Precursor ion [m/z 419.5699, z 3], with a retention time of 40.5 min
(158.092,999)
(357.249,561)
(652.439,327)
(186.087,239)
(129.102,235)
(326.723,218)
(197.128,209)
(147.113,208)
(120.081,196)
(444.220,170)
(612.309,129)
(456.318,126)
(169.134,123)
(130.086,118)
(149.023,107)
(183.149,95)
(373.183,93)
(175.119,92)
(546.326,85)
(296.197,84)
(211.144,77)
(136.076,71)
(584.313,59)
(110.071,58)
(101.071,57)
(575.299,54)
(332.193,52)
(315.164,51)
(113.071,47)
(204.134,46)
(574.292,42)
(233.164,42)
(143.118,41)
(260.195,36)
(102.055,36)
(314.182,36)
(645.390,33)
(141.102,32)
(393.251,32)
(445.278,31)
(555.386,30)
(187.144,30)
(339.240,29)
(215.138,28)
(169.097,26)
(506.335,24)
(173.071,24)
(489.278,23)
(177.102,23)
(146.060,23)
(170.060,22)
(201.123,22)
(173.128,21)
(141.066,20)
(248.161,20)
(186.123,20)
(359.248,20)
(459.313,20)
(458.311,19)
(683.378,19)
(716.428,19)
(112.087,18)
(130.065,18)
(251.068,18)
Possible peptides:
- RTDAPAVTIQGK (0.99)
Mods: none; Monoisotopic mass: 1255.6884 Da; Precursor error: -0.5 ppm; Share of listed intensity explained: 25%; Bonds covered: 9 of 11; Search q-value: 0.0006
Assignments:
* 101.071 = Imm-Q
* 112.087 = Imm-R-NH3
* 129.102 = y1-H2O
* 130.086 = y1-NH3
* 147.113 = y1
* 186.123 = y2-H2O
* 204.134 = y2
* 314.182 = y3-H2O
* 315.164 = y3-NH3
* 332.193 = y3
* 373.183 = b3
* 444.220 = b4
* 445.278 = y4
* 546.326 = y5
* 584.313 = a6
* 612.309 = b6
* 645.390 = y6
* 716.428 = y7

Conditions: Sampled organism(s): Chlorella vulgaris. Sample details: material: whole cells; treatment: spark discharge; extract: pellet; time: directly processed. Digested with trypsin. For these measurements the instrument was Q Exactive and fragmentation was done by HCD.